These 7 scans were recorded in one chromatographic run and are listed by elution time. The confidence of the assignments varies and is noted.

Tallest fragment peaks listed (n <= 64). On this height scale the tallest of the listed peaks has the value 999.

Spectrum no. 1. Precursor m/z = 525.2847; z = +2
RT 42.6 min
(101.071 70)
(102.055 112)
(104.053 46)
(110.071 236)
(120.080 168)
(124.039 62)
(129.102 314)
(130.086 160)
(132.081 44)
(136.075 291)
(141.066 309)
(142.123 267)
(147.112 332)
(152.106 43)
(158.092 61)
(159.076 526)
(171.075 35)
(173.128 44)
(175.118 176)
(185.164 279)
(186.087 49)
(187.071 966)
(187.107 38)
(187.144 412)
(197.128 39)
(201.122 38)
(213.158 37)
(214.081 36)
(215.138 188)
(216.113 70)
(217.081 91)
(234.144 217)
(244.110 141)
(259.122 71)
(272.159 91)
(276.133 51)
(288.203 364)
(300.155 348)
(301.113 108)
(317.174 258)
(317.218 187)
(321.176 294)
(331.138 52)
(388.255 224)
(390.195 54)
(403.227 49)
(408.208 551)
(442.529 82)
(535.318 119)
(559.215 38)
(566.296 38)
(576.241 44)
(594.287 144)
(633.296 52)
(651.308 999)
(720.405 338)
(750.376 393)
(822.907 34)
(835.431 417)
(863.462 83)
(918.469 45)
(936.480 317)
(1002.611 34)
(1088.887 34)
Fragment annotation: 101.07 imm Q; 120.08 imm F; 129.10 y1-H2O; 130.09 y1-NH3; 147.11 y1; 187.14 a2; 197.13 b2-H2O; 215.14 b2; 276.13 internal-FAG; 301.11 internal-DGQ; 317.22 y3; 388.26 y4; 535.32 y5; 720.41 y7; 835.43 y8; 918.47 y9-H2O; 936.48 y9
Match: ITDGQFAGLK (99%)
PTMs: none
Precursor mass error: -0.4 ppm
Explained intensity: 30%
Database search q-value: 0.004
Observed mass: 1048.555 Da
Cleavage: one end was not made by the enzyme
Order not shown by the fragments: G4-Q5, G8-L9

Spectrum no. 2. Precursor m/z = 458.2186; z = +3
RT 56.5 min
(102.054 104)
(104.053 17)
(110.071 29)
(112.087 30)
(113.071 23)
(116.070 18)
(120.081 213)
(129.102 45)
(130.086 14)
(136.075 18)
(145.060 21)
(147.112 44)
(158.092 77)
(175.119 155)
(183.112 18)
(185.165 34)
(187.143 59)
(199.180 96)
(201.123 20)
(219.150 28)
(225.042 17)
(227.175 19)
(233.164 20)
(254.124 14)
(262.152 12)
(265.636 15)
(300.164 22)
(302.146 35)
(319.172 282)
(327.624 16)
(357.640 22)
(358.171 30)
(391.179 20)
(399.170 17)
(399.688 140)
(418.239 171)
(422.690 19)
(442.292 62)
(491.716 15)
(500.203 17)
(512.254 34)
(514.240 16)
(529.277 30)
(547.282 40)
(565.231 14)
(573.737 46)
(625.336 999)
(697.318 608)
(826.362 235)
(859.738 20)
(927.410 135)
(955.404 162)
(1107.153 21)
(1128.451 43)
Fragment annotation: 102.05 imm E; 112.09 imm R-NH3; 120.08 imm F; 145.06 internal-GS; 158.09 y1-NH3; 175.12 y1; 199.18 a2; 227.18 b2; 262.15 y2; 302.15 y3-NH3; 319.17 y3; 418.24 y4; 500.20 y9^2; 529.28 y5-H2O; 547.28 y5; 565.23 y10-NH3^2; 573.74 y10^2; 697.32 b6; 826.36 b7; 927.41 a8; 955.40 b8; 1128.45 y10-H2O
Match: LLFVADEEVGSR with a calcium ion in place of two protons (+37.947 Da); the site is not settled (90%)
Observed mass: 1371.634 Da

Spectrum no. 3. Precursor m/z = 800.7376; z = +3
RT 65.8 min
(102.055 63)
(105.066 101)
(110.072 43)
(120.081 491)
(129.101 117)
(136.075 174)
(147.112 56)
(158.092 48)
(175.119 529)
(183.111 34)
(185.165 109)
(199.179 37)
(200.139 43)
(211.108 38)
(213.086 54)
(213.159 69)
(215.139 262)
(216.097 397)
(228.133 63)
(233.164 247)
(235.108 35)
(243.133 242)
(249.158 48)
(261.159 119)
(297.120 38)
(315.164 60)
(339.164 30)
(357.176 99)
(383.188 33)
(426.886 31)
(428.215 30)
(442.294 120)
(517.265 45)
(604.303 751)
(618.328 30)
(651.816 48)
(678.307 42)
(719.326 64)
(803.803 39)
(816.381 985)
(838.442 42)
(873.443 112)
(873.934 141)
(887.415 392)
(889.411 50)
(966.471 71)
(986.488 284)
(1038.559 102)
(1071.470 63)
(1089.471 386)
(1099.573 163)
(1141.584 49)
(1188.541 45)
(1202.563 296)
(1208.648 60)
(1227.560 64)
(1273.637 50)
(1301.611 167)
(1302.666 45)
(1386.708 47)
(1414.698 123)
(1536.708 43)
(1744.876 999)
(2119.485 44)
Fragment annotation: 102.06 imm E; 158.09 y1-NH3; 175.12 y1; 185.17 internal-LV-CO; 200.14 internal-NL-CO; 213.09 internal-PD; 213.16 internal-LV; 215.14 a2; 216.10 internal-SGA; 228.13 internal-NL; 243.13 b2; 315.16 internal-SGAV; 339.16 b3-H2O; 357.18 b3; 383.19 internal-VAPD; 428.22 internal-ENLA; 517.27 y5; 604.30 y6; 678.31 b6; 719.33 y7; 816.38 y8; 887.42 y9; 889.41 b8; 986.49 y10; 1071.47 b10-H2O; 1089.47 b10; 1099.57 y11; 1202.56 b11; 1273.64 a12; 1301.61 b12; 1414.70 b13
Match: IENLADPNAELVIVAPDSGAVDR with a sodium ion in place of a proton (+21.982 Da) (unlocalised) (90%)
Observed mass: 2399.191 Da

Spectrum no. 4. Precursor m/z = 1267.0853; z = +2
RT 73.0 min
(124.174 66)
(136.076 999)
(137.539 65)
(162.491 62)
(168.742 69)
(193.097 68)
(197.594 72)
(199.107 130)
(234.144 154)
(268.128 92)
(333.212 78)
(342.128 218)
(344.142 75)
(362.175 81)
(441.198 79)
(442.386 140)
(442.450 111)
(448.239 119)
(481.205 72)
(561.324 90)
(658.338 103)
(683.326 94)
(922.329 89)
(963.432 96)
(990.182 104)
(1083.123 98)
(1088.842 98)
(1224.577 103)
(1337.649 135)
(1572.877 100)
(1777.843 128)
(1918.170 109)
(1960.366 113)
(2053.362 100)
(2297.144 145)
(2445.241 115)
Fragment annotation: 136.08 imm Y; 193.10 a2; 199.11 internal-PT; 234.14 y2; 333.21 y3; 342.13 internal-PED; 344.14 internal-EDV; 441.20 internal-PEDV; 448.24 y4; 481.21 b4; 561.32 y5; 658.34 y6-H2O; 683.33 internal-PEDVLE; 1224.58 y11; 1337.65 y12; 1777.84 y16
Match: GYYPTSSPEDVLENTGFDLDVSK (90%)
PTMs: none
Precursor mass error: +0.7 ppm
Explained intensity: 58%
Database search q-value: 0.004
Observed mass: 2532.156 Da
Cleavage: one end was not made by the enzyme
Order not shown by the fragments: G1-P4, T5-S7, P8-V11, E13-D18, S22-K23

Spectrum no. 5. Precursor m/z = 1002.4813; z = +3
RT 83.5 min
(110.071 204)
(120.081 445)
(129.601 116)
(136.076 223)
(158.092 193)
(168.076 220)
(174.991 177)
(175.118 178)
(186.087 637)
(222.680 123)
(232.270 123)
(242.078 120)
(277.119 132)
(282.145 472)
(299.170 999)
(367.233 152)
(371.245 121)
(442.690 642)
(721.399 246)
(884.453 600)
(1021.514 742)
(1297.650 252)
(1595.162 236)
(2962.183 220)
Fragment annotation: 110.07 imm H; 120.08 imm F; 136.08 imm Y; 158.09 a2; 168.08 b2-H2O; 175.12 y1; 186.09 b2; 277.12 internal-FE; 282.15 b3-NH3; 299.17 b3; 721.40 y6; 884.45 y7; 1021.51 y8; 1297.65 y10
Match: QGLIN(deam)GSLFEEENFEYIHYFTQAVR (75%); QGLINGSLFEEEN(deam)FEYIHYFTQAVR (10%)
Observed mass: 3004.422 Da

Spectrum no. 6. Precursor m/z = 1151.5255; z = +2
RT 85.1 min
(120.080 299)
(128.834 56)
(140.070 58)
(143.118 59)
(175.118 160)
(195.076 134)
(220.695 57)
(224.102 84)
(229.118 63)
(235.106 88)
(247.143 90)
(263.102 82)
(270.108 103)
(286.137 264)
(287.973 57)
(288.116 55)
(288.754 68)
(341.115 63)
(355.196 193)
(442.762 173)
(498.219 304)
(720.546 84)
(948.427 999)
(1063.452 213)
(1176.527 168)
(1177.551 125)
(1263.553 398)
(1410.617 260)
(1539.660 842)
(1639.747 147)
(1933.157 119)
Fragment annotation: 120.08 imm F; 175.12 y1; 229.12 internal-LD; 235.11 internal-FS; 247.14 internal-FV; 263.10 internal-DF; 270.11 b3-H2O; 286.14 internal-GLD; 288.12 b3; 498.22 b5-H2O; 948.43 y8; 1063.45 y9; 1176.53 y10; 1263.55 y11; 1410.62 b13; 1539.66 y13
Match: ETGLDFVEFSLDGSSFMTYR isolated at M+1 (90%)
PTMs: none
Explained intensity: 75%
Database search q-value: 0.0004
Observed mass: 2301.036 Da (M+1 peak)
Order not shown by the fragments: E1-G3, L4-V7, E8-F9, S14-Y19

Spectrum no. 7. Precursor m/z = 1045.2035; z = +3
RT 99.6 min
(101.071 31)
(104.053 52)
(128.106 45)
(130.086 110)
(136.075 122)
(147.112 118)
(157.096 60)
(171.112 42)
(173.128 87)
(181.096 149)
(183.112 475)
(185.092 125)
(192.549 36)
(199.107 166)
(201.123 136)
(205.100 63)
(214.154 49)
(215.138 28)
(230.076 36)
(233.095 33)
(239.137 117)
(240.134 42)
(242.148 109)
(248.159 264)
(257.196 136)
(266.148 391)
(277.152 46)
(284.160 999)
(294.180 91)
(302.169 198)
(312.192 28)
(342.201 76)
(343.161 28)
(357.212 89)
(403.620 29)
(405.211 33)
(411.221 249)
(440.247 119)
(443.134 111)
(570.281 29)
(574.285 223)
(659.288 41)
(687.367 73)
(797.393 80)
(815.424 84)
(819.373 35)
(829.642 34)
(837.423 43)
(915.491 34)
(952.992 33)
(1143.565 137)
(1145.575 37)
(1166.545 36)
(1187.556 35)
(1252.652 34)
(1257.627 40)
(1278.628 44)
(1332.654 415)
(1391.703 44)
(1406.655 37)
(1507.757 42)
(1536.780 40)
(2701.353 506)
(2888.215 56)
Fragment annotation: 101.07 imm Q; 104.05 imm M; 130.09 y1-NH3; 136.08 imm Y; 147.11 y1; 171.11 internal-PT-CO; 173.13 a2; 181.10 internal-PT-H2O; 183.11 b2-H2O; 199.11 internal-PT; 201.12 b2; 205.10 internal-TM-CO; 214.15 internal-IQ-CO; 215.14 internal-TI; 233.10 internal-TM; 242.15 internal-IQ; 248.16 y2; 277.15 internal-LY; 284.16 b3-H2O; 294.18 internal-PTI-H2O; 302.17 b3; 312.19 internal-PTI; 342.20 internal-LID; 405.21 internal-QLY; 411.22 y3; 440.25 internal-PTIQ; 574.29 y4; 687.37 y5; 815.42 y6; 952.99 y16^2; 1278.63 y10; 1391.70 y11; 2701.35 y23
Match: VTTMPTIQLEDTALIDLINDVQLYYTK + a sodium ion in place of a proton (+21.982 Da) (site open) (40%)
Observed mass: 3132.589 Da

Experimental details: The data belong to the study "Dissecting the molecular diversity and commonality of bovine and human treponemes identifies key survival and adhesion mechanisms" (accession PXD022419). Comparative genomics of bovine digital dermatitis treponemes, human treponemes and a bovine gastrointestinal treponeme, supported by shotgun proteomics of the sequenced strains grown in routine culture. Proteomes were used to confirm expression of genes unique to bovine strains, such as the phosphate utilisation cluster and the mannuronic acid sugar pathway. Digestion enzyme: trypsin. Which instrument? Q Exactive.